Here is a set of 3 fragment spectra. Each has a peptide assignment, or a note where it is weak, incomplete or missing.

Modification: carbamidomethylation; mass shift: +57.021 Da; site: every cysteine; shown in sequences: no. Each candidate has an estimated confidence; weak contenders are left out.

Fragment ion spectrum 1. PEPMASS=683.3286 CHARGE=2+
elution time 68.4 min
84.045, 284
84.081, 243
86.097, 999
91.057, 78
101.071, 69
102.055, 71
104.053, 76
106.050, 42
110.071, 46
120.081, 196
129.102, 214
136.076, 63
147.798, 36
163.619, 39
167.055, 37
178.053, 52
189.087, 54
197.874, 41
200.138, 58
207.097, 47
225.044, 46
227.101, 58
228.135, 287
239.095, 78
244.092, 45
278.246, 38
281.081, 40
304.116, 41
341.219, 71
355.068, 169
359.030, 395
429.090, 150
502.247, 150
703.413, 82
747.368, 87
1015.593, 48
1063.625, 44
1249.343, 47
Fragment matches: y1 +S 106.05; y2 +T 207.10; b2 +LN 228.14; b3 +L 341.22; y2-H2O 189.09; y3-H2O 304.12; a2 200.14; immonium E-H2O 84.05; immonium L/I 86.10; immonium E 102.06; immonium F 120.08
Possible peptides:
  LNLAEFLNEDTS (prob. 90%)
Chemical formula: C59H92N14O23
Backbone bonds with an ion: 4 of 11
Measured neutral mass: 1364.643 Da

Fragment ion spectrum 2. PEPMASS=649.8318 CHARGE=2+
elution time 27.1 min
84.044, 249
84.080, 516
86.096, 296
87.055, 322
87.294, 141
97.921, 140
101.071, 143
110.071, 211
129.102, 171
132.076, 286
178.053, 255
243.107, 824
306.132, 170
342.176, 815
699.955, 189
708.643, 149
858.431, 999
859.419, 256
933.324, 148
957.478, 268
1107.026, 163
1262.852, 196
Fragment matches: y8 858.43; y9 +V 957.48; b2 +NQ 243.11; b3 +V 342.18; y1-H2O 129.10; a1 87.06; immonium E-H2O 84.04; immonium K-NH3 84.08; immonium Q 101.07
Possible peptides:
  NQVVPESDSPVK (prob. 90%)
Chemical formula: C55H91N15O21
Backbone bonds with an ion: 3 of 11
Measured neutral mass: 1297.649 Da

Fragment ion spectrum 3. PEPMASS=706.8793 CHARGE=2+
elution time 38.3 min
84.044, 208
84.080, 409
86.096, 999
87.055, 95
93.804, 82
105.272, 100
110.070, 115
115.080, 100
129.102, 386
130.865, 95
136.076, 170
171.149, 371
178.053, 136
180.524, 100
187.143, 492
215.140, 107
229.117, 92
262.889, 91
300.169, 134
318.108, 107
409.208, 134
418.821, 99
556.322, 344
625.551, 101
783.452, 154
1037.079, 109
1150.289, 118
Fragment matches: y5 556.32; y7 +NL 783.45; b2 +TL 215.14; a2 187.14; immonium Q-NH3 84.04; immonium L/I 86.10; immonium N 87.06
Possible peptides:
  TLSDNVNLPQGVR (prob. 55%)
  another sequence or form (prob. 45%)
Measured neutral mass: 1411.744 Da

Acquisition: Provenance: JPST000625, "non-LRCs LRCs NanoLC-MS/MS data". The specimen is from Mus musculus. Recorded for this sample: material: neural progenitor cells (CD133+CD24–), lateral ganglionic eminence; genotype: Tet-on H2B-GFP transgenic; treatment: doxycycline pulse at E9.5; time: embryonic day 17.5. Peptides were produced with trypsin as the protease. Spectrometer: Q Exactive.